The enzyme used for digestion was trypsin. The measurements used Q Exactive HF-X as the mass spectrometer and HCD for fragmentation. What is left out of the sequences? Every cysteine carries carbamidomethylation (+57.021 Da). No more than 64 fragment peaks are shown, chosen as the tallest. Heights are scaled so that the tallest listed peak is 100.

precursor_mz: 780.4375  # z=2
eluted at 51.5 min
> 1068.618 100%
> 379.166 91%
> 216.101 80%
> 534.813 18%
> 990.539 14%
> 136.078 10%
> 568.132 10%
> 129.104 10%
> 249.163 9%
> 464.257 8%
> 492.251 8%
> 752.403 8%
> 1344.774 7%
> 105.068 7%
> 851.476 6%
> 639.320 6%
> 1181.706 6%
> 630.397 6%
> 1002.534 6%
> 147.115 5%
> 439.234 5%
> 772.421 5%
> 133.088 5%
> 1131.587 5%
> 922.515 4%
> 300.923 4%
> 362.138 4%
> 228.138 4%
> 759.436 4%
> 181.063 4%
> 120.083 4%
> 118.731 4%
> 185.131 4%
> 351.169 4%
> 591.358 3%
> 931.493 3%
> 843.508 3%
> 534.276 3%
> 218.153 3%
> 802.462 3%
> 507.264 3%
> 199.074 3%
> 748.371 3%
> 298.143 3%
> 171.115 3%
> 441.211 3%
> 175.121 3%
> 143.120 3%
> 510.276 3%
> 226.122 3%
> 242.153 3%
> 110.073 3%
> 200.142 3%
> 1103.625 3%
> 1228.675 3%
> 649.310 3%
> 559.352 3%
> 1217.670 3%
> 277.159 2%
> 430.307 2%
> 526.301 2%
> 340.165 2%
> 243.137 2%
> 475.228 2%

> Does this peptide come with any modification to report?
No, nothing to report.

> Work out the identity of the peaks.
[(147.115, "y1 +K"), (218.153, "y2 +A"), (430.307, "y4 +IV"), (559.352, "y5 +E"), (630.397, "y6 +A"), (843.508, "y8 +NV"), (1068.618, "y10 +PQ"), (534.813, "y10^2+"), (1181.706, "y11 +I"), (591.358, "y11^2+"), (1344.774, "y12 +Y"), (216.101, "b2 +SQ"), (379.166, "b3 +Y"), (492.251, "b4 +I"), (129.104, "y1-H2O"), (200.142, "y2-H2O"), (526.301, "y10-NH3^2+"), (199.074, "b2-NH3"), (362.138, "b3-NH3"), (475.228, "b4-NH3"), (351.169, "a3"), (464.257, "a4"), (143.120, "internal VA-CO"), (171.115, "internal VA"), (226.122, "internal PQ"), (243.137, "internal EI"), (249.163, "internal YI-CO"), (277.159, "internal YI"), (340.165, "internal PQN"), (439.234, "internal PQNV"), (510.276, "internal PQNVA"), (639.320, "internal PQNVAE"), (136.078, "immonium Y")]

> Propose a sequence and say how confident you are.
- SQYIPQNVAEIVAK, 99%

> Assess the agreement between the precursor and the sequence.
Error +16.0 ppm vs. calculated m/z 780.4250.

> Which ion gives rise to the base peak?
The peak at m/z 1068.618 belongs to y10, i.e. the last 10 residues (PQNVAEIVAK), charge 1+.